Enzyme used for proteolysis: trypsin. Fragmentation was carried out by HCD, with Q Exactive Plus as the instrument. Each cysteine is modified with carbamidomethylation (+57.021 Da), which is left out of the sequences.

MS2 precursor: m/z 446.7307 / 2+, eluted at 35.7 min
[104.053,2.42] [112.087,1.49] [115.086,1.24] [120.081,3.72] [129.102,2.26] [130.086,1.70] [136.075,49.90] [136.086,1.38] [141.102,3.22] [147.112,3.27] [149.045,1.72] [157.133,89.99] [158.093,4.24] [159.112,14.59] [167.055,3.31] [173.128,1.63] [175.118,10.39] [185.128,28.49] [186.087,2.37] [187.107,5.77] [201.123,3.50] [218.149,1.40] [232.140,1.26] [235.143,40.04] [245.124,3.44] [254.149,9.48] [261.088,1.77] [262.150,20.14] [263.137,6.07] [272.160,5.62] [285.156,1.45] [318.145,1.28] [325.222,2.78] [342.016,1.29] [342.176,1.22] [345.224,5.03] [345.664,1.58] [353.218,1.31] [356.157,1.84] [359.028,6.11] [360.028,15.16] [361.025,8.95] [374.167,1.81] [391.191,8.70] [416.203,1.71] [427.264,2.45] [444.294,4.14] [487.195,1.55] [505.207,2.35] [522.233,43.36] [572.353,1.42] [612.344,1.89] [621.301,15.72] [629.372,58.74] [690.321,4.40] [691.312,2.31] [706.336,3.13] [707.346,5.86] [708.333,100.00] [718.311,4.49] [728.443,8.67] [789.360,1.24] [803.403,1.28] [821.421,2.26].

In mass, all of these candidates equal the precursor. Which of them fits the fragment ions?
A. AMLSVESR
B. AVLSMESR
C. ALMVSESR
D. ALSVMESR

D; ALSVMESR. Matched b and y ions: 4 for A, 5 for B, 6 for C and 9 for D.

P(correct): 0.99
Assigned peaks:
175.118 → y1
262.150 → y2
391.191 → y3
522.233 → y4
621.301 → y5
708.333 → y6
821.421 → y7
185.128 → b2
272.160 → b3
158.093 → y1-NH3
245.124 → y2-NH3
374.167 → y3-NH3
505.207 → y4-NH3
690.321 → y6-H2O
691.312 → y6-NH3
345.664 → y6-H2O^2
803.403 → y7-H2O
254.149 → b3-H2O
353.218 → b4-H2O
157.133 → a2
159.112 → int(SV-CO)
173.128 → int(LS-CO)
187.107 → int(SV)
201.123 → int(LS)
261.088 → int(ME)
318.145 → int(SVM)
104.053 → immonium M
112.087 → immonium R-NH3